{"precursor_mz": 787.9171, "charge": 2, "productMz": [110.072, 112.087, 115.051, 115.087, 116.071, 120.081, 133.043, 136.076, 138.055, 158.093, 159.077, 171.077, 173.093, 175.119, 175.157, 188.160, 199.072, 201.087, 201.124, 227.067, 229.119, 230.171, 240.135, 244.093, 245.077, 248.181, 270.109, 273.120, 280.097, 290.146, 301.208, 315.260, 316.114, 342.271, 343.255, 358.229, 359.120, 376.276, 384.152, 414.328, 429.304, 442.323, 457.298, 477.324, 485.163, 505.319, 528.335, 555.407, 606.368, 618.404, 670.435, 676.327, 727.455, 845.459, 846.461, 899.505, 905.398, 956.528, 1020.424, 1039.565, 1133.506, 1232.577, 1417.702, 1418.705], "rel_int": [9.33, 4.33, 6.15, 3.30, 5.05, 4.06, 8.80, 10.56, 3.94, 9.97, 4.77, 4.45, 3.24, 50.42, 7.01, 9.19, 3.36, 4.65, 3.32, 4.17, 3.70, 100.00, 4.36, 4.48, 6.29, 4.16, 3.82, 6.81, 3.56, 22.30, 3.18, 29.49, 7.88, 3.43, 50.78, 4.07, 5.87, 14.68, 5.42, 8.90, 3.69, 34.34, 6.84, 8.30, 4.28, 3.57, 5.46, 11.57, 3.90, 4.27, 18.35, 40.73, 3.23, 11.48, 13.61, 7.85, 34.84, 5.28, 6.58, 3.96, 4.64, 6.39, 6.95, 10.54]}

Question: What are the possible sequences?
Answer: [TMT6plex]-LVIN[Deamidated]GGN[Deamidated]GTVEDR
Conf.: 0.99

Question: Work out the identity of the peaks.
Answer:
tag ion	230.171
b1	343.255
y1	175.119
y6	676.327
y9	905.398
b2	442.323
a1	315.260
y2	290.146
b4	670.435
b3	555.407
y1-NH3	158.093
a2	414.328
b7	899.505
y2-NH3	273.120
y10	1020.424
y12	1232.577
internal ED	245.077
internal GG	115.051
b8	956.528
internal GT	159.077
y11	1133.506
imm(R-NH3)	112.087
internal ED-H2O	227.067
b9-H2O	1039.565
internal IN[Deamidated]	229.119
internal TV	201.124
b5	727.455

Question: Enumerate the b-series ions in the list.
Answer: b1, b2, b3, b4, b5, b7 and b8.